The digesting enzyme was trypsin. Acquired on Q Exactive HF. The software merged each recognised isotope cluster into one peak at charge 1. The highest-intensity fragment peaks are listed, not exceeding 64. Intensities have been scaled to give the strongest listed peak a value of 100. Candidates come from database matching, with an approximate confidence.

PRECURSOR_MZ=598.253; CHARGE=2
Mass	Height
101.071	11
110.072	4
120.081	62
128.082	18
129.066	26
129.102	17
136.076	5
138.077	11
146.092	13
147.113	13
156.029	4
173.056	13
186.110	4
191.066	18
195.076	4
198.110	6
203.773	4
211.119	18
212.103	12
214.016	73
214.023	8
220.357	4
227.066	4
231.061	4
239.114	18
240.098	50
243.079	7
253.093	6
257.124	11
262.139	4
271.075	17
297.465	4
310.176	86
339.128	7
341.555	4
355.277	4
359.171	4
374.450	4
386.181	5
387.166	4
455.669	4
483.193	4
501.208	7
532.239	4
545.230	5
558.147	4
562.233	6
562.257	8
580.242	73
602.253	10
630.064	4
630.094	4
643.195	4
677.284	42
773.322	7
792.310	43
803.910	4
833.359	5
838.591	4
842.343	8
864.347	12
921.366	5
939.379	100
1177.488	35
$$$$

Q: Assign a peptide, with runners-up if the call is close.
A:
* QQFDDRSQDG (99%)

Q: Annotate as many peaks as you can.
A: 191.07: y2+, 562.26: y5+, 677.28: y6+, 792.31: y7+, 939.38: y8+, 257.12: b2+, 173.06: y2-H2O+, 545.23: y5-NH3+, 921.37: y8-H2O+, 239.11: b2-H2O+, 240.10: b2-NH3+, 386.18: b3-H2O+, 387.17: b3-NH3+, 501.21: b4-H2O+, 773.32: b6-NH3+, 101.07: a1+, 231.06: DD internal, 120.08: imm F